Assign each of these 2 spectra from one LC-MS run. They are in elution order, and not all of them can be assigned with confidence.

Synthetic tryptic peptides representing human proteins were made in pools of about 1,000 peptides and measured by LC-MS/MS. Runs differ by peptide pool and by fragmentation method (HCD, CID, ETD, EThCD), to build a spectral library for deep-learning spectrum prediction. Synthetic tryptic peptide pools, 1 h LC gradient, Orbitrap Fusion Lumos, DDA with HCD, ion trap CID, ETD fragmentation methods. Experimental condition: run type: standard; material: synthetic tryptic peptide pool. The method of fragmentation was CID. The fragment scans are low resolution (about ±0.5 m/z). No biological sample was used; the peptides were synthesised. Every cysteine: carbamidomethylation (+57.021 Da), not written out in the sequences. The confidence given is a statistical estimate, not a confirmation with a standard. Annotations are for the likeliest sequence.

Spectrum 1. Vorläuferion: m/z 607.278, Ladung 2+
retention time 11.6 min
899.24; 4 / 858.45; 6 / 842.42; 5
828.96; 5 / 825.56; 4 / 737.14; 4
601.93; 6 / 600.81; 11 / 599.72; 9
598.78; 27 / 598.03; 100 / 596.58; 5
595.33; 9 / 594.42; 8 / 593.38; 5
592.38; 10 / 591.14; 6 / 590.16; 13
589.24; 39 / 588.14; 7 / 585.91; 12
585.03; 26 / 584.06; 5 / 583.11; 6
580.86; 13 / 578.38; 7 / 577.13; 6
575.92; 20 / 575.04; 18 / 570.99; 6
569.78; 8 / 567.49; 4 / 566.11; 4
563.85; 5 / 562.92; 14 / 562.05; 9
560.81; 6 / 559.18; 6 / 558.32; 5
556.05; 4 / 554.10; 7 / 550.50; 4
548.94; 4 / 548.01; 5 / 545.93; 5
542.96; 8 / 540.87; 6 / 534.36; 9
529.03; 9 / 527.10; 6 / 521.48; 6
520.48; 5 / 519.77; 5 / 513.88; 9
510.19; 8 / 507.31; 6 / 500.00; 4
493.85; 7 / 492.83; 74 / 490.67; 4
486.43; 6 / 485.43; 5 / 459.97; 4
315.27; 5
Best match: no confident match

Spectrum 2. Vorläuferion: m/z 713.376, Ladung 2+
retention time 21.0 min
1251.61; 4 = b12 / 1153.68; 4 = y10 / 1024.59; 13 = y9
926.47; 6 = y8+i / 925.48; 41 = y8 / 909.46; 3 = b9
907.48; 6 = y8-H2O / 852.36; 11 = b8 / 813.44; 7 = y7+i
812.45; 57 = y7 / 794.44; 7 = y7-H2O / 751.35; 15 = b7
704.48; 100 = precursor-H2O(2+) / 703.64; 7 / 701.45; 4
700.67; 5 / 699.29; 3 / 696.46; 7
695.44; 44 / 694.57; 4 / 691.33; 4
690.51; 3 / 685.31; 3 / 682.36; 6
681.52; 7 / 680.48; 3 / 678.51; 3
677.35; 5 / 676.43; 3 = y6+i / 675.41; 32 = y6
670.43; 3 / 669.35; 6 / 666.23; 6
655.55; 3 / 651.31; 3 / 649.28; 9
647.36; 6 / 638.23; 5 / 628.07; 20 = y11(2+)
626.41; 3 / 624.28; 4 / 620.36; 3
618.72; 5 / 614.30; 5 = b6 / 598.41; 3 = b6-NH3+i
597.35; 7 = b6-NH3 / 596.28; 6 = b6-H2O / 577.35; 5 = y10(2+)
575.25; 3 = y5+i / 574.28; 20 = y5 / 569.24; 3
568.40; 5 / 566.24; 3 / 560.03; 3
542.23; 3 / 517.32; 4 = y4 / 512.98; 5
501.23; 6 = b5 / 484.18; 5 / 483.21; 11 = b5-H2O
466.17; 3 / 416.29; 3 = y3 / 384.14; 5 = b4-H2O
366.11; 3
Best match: GNTEVIHTGTLQR (99%)
Cleavages seen: 10 of 12
Order not fixed by the main ion series: G1-N2, L11-Q12